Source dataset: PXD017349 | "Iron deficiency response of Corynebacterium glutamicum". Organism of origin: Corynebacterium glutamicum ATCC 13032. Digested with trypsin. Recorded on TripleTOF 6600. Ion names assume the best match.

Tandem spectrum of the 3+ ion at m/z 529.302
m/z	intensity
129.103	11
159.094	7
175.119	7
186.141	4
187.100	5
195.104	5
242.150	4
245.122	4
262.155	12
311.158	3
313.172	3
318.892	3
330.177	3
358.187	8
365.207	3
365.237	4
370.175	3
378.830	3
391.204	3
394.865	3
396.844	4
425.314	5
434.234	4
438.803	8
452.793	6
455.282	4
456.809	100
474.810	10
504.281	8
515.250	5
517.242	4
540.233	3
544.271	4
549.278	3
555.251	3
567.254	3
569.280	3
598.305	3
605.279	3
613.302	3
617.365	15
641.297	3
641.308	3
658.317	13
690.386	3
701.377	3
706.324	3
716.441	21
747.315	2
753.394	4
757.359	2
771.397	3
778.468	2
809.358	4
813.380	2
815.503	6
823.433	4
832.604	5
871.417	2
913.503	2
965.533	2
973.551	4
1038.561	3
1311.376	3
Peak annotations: 175.119 y1; 187.100 y3-H2O++; 245.122 y2-NH3; 262.155 y2; 425.314 internal-LVVL; 504.281 y4; 544.271 b6; 617.365 y5; 641.297 b7-NH3; 658.317 b7; 716.441 y6; 753.394 b8-H2O; 771.397 b8; 815.503 y7
Putative peptide: AGKTGENLVVLLESR - very high, 99%
Mods: none | Molecular formula: C68H120N20O23 | Calculated mass: 1584.8835 Da | Share of listed intensity explained: 27% | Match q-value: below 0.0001 | Source protein: Small ribosomal subunit protein uS4 (rpsD, Q8NSV4) | Taxon: Corynebacterium glutamicum | Order not shown by the fragments: A1-E6, L12-E13